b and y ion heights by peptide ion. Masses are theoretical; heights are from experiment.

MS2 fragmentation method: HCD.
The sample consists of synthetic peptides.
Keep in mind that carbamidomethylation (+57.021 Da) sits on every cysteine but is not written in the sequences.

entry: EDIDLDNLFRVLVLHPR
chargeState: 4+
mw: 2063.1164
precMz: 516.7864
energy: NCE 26
x: [205.119,245.077,261.661,272.172,311.195,367.737,379.573,409.231,417.271,455.282,493.625,495.322,522.315,531.319,568.856,569.662,607.356,621.383,625.398,682.420,734.467,739.933,796.475,853.989]
y: [0.050,0.160,0.050,0.100,0.040,0.020,0.040,0.160,0.030,0.130,0.650,0.050,0.210,0.600,0.260,1.000,0.150,0.260,0.120,0.240,0.050,0.570,0.100,0.160]
assignment: ["y3++","b2+","y4++","y2+","y5++","y6++","y9+++","y3+","y7++","y11+++","y12+++","y8++","y4+","y13+++","y9++","y14+++","y15+++","y5+","y10++","y11++","y6+","y12++","y13++","y14++"]

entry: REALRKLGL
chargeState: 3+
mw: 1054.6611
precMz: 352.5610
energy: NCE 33
x: [132.102,189.123,286.151,313.690,357.188,377.738,385.766,430.302,434.280,462.791,470.272,586.404,626.373,699.488,770.525,899.567]
y: [0.570,0.260,0.230,0.400,0.340,1.000,0.030,0.050,0.170,0.490,0.210,0.090,0.130,0.020,0.070,0.040]
assignment: ["y1+","y2+","b2+","b5++","b3+","b6++","y7++","y4+","b7++","b8++","b4+","y5+","b5+","y6+","y7+","y8+"]

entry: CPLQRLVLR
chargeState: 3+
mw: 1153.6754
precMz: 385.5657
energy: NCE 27
x: [175.119,288.203,328.732,371.175,387.271,392.761,449.303,497.830,500.355]
y: [0.060,0.040,0.070,0.020,0.040,0.230,0.550,1.000,0.040]
assignment: ["y1+","y2+","y5++","b3+","y3+","y6++","y7++","y8++","y4+"]

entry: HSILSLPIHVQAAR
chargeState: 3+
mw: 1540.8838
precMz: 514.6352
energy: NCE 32
x: [175.119,225.098,246.156,317.193,338.182,341.193,374.721,397.735,445.252,446.262,451.266,499.793,502.804,538.298,544.320,546.320,549.327,602.862,651.382,659.404,681.379,702.920,748.435,794.463,861.519,891.516,1004.600,1091.632,1204.716]
y: [0.140,0.470,0.020,0.100,0.130,0.630,0.020,0.060,0.450,0.570,0.080,0.160,0.120,0.170,0.740,0.090,0.030,0.160,0.310,0.110,0.680,0.120,0.020,0.190,0.150,1.000,0.070,0.210,0.030]
assignment: ["y1+","b2+","y2+","y3+","b3+","y6++","b7++","y7++","y4+","y8++","b4+","b9++","y9++","b5+","y5+","y10++","b10++","y11++","b6+","y12++","y6+","y13++","b7+","y7+","b8+","y8+","y9+","y10+","y11+"]

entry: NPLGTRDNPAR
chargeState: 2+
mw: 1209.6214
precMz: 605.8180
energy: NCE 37
x: [175.119,212.103,246.156,325.187,343.209,382.208,434.717,443.728,457.252,483.256,500.270,548.797,572.279,639.357,754.384,868.427,886.449,965.480,1036.517]
y: [1.000,0.160,0.030,0.190,0.210,0.020,0.040,0.040,0.750,0.020,0.050,0.210,0.310,0.050,0.590,0.200,0.080,0.060,0.210]
assignment: ["y1+","b2+","y2+","b3+","y3+","b4+","b8++","y8++","y4+","b5+","y9++","y10++","y5+","b6+","b7+","b8+","y8+","b9+","b10+"]